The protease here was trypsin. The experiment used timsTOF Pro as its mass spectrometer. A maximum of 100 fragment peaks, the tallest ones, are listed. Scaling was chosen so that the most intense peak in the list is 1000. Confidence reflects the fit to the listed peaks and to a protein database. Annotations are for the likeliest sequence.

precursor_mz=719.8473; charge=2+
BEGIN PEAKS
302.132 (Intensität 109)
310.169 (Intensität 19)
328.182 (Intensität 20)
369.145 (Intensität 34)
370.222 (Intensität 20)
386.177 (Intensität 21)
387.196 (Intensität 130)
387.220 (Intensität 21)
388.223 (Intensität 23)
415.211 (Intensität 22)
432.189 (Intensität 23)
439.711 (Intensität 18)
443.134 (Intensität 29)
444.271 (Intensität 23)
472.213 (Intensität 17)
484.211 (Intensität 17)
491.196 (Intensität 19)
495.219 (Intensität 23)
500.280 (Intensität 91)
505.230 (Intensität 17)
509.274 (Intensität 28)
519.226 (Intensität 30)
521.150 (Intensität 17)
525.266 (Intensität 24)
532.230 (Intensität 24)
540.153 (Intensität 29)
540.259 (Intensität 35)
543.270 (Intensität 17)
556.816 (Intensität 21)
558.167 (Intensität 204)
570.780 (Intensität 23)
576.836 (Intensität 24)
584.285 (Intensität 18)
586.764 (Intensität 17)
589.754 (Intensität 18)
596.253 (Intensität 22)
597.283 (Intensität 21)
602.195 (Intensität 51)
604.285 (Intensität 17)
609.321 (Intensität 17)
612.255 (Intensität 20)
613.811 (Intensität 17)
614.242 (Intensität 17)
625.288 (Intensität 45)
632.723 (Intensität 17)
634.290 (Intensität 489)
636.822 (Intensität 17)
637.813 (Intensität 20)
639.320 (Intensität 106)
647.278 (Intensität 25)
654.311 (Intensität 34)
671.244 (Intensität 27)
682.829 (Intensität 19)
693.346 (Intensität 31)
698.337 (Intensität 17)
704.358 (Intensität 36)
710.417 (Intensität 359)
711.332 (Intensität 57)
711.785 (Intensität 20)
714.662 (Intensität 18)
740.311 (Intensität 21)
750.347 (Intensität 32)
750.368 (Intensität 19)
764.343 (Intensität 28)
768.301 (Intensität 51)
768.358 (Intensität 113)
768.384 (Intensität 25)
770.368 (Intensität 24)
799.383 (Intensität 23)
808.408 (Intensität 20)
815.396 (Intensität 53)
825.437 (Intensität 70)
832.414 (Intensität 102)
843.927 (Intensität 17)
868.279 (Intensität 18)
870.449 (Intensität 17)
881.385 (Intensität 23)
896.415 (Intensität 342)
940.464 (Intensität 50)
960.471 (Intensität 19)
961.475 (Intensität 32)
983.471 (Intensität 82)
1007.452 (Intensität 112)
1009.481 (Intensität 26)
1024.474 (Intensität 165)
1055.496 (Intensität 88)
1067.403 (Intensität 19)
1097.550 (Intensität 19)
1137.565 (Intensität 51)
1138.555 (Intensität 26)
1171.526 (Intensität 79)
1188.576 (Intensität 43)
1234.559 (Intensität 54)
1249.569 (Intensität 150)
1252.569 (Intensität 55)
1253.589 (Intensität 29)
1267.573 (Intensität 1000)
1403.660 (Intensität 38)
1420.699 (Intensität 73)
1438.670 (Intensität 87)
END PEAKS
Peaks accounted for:
639.320  y5
768.358  y6 +E
896.415  y7 +Q
1024.474  y8 +Q
1137.565  y9 +L
1252.569  y10 +D
302.132  b3 +SVD
415.211  b4 +L
543.270  b5 +Q
704.358  y6-CH4SO
750.347  y6-H2O
832.414  y7-CH4SO
439.711  y7-H2O^2+
960.471  y8-CH4SO
1007.452  y8-NH3
1188.576  y10-CH4SO
1234.559  y10-H2O
525.266  b5-H2O
654.311  b6-NH3
387.220  a4
711.332  precursor-NH3^2+
328.182  int(VDL)
Peptide candidates:
#1 SVDLQQEM[Oxidation]MTLK	weak, 50%
#2 SVDLQQEMM[Oxidation]TLK	weak, 45%
Protein: Complement C4B (Chido/Rodgers blood group) (c4b, A0A8D0CMF4); Measured neutral mass: 1437.680 Da